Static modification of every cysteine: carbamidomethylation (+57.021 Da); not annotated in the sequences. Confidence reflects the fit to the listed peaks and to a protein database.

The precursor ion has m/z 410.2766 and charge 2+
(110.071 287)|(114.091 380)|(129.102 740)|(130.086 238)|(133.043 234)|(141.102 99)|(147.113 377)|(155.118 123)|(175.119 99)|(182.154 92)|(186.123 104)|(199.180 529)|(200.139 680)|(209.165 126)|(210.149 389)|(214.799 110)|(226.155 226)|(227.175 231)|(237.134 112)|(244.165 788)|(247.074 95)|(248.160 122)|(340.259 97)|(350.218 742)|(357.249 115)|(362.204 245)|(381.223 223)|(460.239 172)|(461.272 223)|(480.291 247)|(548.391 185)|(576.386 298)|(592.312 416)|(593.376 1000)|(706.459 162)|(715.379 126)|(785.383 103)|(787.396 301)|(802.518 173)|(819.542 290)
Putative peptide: LLHVLPK (40%); else LLHVPLK (35%); else none of these (25%)
Fragment ions, assuming the first:
Imm-H	110.07
y1-H2O	129.10
y1-NH3	130.09
y1	147.11
a2	199.18
b2-H2O	209.17
y2-H2O	226.16
b2	227.18
y2	244.17
int LHV	350.22
y3	357.25
a5	548.39
b5	576.39
y5	593.38
y6	706.46
p	819.54

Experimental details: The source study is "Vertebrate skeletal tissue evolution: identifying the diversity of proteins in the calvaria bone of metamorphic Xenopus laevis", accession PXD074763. The sample comes from Xenopus laevis. The sample: material: calvaria bone (frontoparietal); time: stage NF60 (metamorphic tadpole). Proteolytic enzyme: trypsin. Instrument | Q Exactive HF-X. The software merged each recognised isotope cluster into one peak at charge 1.